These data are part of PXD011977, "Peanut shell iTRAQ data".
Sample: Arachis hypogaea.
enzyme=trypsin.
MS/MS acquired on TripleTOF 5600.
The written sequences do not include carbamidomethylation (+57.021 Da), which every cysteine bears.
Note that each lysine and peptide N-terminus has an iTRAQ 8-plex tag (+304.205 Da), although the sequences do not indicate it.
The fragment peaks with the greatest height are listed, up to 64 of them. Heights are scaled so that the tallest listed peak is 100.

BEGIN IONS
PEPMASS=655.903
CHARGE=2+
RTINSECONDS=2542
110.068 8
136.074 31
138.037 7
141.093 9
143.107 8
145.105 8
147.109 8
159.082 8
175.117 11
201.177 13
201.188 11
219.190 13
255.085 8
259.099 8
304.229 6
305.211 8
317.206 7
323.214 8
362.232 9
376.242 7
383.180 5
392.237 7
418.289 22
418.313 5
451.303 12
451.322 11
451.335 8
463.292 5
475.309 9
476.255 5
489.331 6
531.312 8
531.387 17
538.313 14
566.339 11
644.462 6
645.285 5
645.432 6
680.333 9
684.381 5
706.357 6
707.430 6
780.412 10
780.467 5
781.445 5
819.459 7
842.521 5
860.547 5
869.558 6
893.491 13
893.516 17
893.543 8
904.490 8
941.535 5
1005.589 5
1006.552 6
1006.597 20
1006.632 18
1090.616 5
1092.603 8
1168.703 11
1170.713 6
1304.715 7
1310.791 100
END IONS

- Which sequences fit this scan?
  LLIESYLR [0.95]

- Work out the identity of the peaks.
  136.074 = imm. Y | 175.117 = y1 | 305.211 = whole tag | 418.289 = b1 | 531.387 = b2 | 644.462 = b3 | 780.412 = y6 | 842.521 = b5-H2O | 860.547 = b5 | 893.516 = y7 | 1005.589 = b6-H2O | 1310.791 = precursor

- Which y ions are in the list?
  y1, y6 and y7.

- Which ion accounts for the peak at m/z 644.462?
  The peak at m/z 644.462 comes from b3, that is, the first 3 residues (LLI), charge 1+.